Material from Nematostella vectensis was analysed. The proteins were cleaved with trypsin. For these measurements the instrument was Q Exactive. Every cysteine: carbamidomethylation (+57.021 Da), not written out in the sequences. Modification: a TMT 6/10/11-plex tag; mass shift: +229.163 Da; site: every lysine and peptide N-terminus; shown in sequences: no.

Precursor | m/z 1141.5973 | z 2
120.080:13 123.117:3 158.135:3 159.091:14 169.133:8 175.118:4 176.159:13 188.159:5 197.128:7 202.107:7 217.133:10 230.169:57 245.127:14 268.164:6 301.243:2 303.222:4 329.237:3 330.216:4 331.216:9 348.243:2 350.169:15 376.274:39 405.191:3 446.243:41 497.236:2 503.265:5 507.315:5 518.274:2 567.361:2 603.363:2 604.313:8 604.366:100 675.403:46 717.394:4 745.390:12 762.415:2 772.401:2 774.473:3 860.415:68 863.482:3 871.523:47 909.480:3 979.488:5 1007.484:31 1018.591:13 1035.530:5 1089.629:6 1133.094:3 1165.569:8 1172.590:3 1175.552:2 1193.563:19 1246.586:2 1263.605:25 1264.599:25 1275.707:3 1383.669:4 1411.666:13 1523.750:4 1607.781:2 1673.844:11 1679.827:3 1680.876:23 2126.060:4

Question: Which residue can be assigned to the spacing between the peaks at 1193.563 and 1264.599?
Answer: Observed 71.036, residue mass 71.037, matched to alanine (A).

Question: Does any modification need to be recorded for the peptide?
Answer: The answer is no.

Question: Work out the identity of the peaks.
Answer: y(1) +K = 376.274 | y(2) +M = 507.315 | y(3) +P = 604.366 | y(4) +A = 675.403 | y(5) +V = 774.473 | y(6) +P = 871.523 | y(7) +F = 1018.591 | y(8) +A = 1089.629 | y(9) +W = 1275.707 | b(1) +T = 331.216 | b(2) +D = 446.243 | b(3) +G = 503.265 | b(5) +EL = 745.390 | b(6) +D = 860.415 | b(7) +F = 1007.484 | b(8) +W = 1193.563 | b(9) +A = 1264.599 | b(10) +F = 1411.666 | b(12) +PV = 1607.781 | b(8)-H2O = 1175.552 | b(9)-H2O = 1246.586 | a(1) = 303.222 | a(5) = 717.394 | a(7) = 979.488 | a(8) = 1165.569 | a(10) = 1383.669 | internal PV-CO = 169.133 | internal PV = 197.128 | internal FP-CO = 217.133 | internal FP = 245.127 | internal PVA = 268.164 | internal FWA = 405.191 | imm F = 120.080 | imm W = 159.091 | tag ion = 230.169

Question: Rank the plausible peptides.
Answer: TDGELDFWAFPVAPMK
Match probability: 99%

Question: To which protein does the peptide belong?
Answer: Peptidase M14 domain-containing protein (NEMVEDRAFT_v1g199717, A7RNH8), residues 47 to 62.

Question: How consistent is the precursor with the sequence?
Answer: With a calculated m/z of 1141.6002, the error comes to -2.6 ppm.

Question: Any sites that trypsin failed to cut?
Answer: None were missed.

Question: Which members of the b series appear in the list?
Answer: b1, b2, b3, b5, b6, b7, b8, b9, b10 and b12.